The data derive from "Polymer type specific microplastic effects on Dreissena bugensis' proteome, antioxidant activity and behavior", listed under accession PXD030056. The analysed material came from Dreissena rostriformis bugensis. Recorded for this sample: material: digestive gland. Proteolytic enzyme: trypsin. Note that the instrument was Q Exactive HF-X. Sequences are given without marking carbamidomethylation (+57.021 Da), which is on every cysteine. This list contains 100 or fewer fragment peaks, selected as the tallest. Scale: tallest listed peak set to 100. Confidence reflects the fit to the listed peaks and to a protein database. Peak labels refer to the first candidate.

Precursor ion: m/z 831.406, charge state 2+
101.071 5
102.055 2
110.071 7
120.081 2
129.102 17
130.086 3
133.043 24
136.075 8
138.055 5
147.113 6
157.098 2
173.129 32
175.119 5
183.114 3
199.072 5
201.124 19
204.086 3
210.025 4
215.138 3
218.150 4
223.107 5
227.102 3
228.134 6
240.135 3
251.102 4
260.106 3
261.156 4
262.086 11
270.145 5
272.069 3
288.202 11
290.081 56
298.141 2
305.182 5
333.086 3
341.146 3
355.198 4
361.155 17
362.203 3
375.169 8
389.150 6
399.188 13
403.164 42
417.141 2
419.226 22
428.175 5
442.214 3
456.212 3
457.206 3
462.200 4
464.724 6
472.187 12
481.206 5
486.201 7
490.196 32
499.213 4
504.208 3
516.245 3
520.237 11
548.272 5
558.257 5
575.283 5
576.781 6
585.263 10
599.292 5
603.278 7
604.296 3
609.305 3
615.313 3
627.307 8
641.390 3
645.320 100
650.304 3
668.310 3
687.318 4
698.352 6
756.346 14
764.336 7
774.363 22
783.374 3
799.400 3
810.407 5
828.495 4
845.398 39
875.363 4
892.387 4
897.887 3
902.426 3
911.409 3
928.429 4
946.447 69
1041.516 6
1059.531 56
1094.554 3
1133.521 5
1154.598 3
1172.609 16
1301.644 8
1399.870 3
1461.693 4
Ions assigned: 147.113 = y1 +K | 218.150 = y2 +A | 305.182 = y3 +S | 362.203 = y4 +G | 419.226 = y5 +G | 548.272 = y6 +E | 645.320 = y7 +P | 774.363 = y8 +E | 845.398 = y9 +A | 946.447 = y10 +T | 1059.531 = y11 +L | 1172.609 = y12 +I | 1461.693 = y14 +CE | 201.124 = b2 +TV | 361.155 = b3 +C | 490.196 = b4 +E | 603.278 = b5 +I | 129.102 = y1-H2O | 130.086 = y1-NH3 | 627.307 = y7-H2O | 756.346 = y8-H2O | 928.429 = y10-H2O | 464.724 = y10-H2O++ | 1041.516 = y11-H2O | 1154.598 = y12-H2O | 183.114 = b2-H2O | 472.187 = b4-H2O | 698.352 = b6-H2O | 799.400 = b7-H2O | 173.129 = a2 | 462.200 = a4 | 575.283 = a5 | 215.138 = int(LT) | 227.102 = int(EP) | 260.106 = int(VC) | 262.086 = int(CE-CO) | 272.069 = int(CE-H2O) | 290.081 = int(CE) | 298.141 = int(AEP) | 341.146 = int(PEGG) | 389.150 = int(VCE) | 399.188 = int(TAEP) | 403.164 = int(CEI) | 428.175 = int(PEGGS) | 499.213 = int(PEGGSA) | 516.245 = int(CEIL) | 102.055 = immonium E | 133.043 = immonium C(cam)
Putative peptide: TVCEILTAEPEGGSAK
Estimated confidence: near certain
Alternatives: none
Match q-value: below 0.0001 | From protein: Ropporin-1-like protein (DPMN_000666, A0A9D4MIF9) | Position in protein: 149-164